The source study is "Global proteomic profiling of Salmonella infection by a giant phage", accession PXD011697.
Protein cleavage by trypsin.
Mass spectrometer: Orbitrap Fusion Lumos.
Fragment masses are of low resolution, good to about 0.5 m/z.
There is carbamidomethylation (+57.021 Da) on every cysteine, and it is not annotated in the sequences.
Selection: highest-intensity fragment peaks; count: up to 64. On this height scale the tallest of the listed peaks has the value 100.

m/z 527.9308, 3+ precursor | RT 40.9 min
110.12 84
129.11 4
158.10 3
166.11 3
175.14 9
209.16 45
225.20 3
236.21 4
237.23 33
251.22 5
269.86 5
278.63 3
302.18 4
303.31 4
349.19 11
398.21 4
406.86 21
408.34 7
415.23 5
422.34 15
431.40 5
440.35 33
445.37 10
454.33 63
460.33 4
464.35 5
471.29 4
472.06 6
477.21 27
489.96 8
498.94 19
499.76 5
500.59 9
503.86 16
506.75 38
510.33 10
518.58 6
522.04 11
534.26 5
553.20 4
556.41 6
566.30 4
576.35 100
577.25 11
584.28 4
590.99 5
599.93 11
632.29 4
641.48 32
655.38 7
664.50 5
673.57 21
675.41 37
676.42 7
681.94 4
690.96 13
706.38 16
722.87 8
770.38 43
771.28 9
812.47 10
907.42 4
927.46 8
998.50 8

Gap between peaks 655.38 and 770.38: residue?
The observed gap, 115.00, agrees with the residue mass of aspartate (D), 115.03.

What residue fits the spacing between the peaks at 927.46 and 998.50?
Gap of 71.04 observed, consistent with residue mass 71.04 for alanine (A).

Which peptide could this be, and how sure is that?
HVM[Oxidation]SIADHVVQSSR - confident

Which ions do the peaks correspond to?
110.12 → immonium H
158.10 → y1-NH3
175.14 → y1
209.16 → a2
236.21 → b4++
237.23 → b2
349.19 → y3
406.86 → y7++
445.37 → b8-H2O++
454.33 → b8++
460.33 → y4-NH3
464.35 → y8++
471.29 → b4
477.21 → y4
503.86 → b9++
522.04 → p-H2O+++
553.20 → b10++
566.30 → b5-H2O
576.35 → y5
577.25 → y5 iso1
584.28 → b5
599.93 → y11++
655.38 → b6
673.57 → y12++
675.41 → y6
676.42 → y6 iso1
722.87 → y13++
770.38 → b7
771.28 → b7 iso1
812.47 → y7
907.42 → b8
927.46 → y8
998.50 → y9

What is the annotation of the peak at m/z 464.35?
The ion y8++ gives the peak at m/z 464.35; it corresponds to the last 8 residues (DHVVQSSR), charge 2+.

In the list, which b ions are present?
b2, b4, b5, b6, b7, b8, b9 and b10.

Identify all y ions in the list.
y1, y3, y4, y5, y6, y7, y8, y9, y11, y12 and y13.

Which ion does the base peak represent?
Ion: y5. m/z: 576.35. Corresponds to the last 5 residues (VQSSR), charge 1+.